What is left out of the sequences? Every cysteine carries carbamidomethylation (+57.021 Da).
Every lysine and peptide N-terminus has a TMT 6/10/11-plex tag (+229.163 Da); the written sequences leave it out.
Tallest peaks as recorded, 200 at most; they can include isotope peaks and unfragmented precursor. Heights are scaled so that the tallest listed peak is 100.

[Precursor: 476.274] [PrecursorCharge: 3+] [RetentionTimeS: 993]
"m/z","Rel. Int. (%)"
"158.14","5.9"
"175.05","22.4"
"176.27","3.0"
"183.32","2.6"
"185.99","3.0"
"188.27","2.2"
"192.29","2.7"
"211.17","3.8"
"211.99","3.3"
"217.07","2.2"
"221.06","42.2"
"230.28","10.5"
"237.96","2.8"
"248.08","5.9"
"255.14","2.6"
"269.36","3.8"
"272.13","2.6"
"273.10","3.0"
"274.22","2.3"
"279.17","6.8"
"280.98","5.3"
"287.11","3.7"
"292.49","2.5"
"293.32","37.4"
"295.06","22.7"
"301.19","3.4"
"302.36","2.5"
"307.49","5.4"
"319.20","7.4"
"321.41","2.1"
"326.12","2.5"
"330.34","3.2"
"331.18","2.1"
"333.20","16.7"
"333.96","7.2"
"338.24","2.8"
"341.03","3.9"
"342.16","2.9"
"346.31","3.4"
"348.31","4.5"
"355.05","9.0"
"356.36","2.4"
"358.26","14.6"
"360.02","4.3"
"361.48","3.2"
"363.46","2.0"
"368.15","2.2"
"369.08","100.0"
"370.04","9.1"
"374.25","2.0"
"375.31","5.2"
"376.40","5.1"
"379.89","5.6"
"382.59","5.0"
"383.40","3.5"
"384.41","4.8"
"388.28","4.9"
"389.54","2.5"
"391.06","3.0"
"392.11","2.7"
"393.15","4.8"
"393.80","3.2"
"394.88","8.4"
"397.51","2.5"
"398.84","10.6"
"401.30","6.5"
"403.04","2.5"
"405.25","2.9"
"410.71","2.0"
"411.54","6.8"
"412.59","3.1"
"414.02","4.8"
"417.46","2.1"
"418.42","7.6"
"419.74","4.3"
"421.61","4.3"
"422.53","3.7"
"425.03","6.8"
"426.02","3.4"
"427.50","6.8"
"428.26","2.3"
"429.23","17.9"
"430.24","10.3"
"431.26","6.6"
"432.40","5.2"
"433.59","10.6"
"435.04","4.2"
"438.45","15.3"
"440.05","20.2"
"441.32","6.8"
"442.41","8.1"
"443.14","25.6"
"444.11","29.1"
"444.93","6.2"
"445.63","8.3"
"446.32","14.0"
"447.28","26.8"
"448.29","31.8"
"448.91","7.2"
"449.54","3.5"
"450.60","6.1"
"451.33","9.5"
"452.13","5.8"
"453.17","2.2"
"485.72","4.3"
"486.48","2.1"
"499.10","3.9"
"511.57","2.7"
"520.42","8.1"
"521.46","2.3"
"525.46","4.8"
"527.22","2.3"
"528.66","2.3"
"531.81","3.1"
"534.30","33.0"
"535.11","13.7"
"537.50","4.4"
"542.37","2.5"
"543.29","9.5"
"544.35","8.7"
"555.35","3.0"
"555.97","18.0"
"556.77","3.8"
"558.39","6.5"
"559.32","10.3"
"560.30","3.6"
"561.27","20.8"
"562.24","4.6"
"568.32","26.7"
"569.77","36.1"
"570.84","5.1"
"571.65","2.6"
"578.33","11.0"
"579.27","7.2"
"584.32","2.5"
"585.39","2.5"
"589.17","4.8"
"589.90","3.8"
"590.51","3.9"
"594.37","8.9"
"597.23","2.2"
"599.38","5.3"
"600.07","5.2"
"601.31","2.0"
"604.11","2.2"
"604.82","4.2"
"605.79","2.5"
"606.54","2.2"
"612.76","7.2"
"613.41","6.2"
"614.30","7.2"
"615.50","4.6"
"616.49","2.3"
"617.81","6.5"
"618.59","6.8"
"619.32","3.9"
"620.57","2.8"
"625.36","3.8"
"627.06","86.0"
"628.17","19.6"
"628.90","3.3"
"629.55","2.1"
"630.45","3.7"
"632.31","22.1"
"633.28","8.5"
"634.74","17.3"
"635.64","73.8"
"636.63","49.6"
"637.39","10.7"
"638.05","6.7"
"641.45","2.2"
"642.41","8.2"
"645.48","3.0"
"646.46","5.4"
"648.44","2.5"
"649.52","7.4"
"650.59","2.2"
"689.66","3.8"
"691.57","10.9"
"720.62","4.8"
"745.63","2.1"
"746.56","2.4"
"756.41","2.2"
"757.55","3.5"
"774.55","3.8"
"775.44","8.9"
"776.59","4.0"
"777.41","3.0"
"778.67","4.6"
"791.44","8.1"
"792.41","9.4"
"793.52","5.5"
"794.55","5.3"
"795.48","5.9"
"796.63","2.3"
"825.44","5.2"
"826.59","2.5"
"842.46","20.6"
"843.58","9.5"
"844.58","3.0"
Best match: GAARPLASNANR
Probability: 0.98
Also possible: -
Chemical formula: C56[13C]4H104N21[15N]O18
Bonds covered: 8 of 11
Protein: Fibronectin type-III domain-containing protein (PECAL_2P19240, A0A8J2SIY8)
Position in protein: 1555-1566
Organism: Pelagomonas calceolata
Peak labels: y1+ (175.05), y5+ (561.27), y6+ (632.31), y8+ (842.46), b2+ (358.26), b3+ (429.23), b4+ (585.39), b4++ (293.32), b6+ (795.48), b9++ (534.30), b10++ (569.77), b11++ (627.06), y5-H2O+ (543.29), b4-NH3+ (568.32), y5+ isotope (562.24), y6+ isotope (633.28), b6+ isotope (796.63), y8+ isotope (843.58)

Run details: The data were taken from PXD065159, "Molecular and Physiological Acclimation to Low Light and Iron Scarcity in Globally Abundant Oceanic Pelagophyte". Biological source: Pelagomonas calceolata. Sample details: strain: CCMP1756; material: cells; medium: Aquil synthetic seawater; mixed conditions: iron replete, deplete and resupply at high and low light, day and night, plus pooled reference; fraction: 9. For digestion, trypsin was used. Instrument used: LTQ Orbitrap Velos. Fragmentation used: CID. Low-resolution MS/MS; allow 0.5 m/z on fragment masses.